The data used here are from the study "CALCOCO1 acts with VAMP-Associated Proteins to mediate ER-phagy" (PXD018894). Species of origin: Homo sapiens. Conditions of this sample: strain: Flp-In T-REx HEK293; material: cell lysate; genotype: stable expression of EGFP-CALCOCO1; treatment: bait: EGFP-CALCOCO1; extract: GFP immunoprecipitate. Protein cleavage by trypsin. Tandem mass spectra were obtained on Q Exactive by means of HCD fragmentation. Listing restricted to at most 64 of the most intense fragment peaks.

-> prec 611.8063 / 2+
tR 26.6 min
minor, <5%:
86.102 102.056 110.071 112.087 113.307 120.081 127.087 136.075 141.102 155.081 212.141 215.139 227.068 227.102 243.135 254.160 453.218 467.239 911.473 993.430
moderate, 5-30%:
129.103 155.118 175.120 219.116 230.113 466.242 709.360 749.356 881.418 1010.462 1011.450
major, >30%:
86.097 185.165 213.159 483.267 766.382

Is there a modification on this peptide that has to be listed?
No, there is none to report.

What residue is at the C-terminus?
N (asparagine).

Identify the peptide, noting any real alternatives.
VIEDGPEPRPN (confidence 99%)

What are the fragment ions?
- 185.165: a2
- 86.097: imm. L/I
- 483.267: y4
- 766.382: y7
- 213.159: b2
- 1010.462: y9
- 881.418: y8
- 709.360: y6
- 466.242: y4-NH3
- 749.356: y7-NH3
- 230.113: y2
- 993.430: y9-NH3
- 102.056: imm. E
- 215.139: IE-CO internal
- 243.135: IE internal
- 254.160: PR internal
- 127.087: GP-CO internal
- 112.087: imm. R-NH3
- 227.102: PE internal
- 155.081: GP internal

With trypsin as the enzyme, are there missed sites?
No.

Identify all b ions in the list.
b2.

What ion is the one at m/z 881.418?
At m/z 881.418 the ion is y8, which denotes the last 8 residues (DGPEPRPN), charge 1+.

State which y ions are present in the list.
y2, y4, y6, y7, y8 and y9.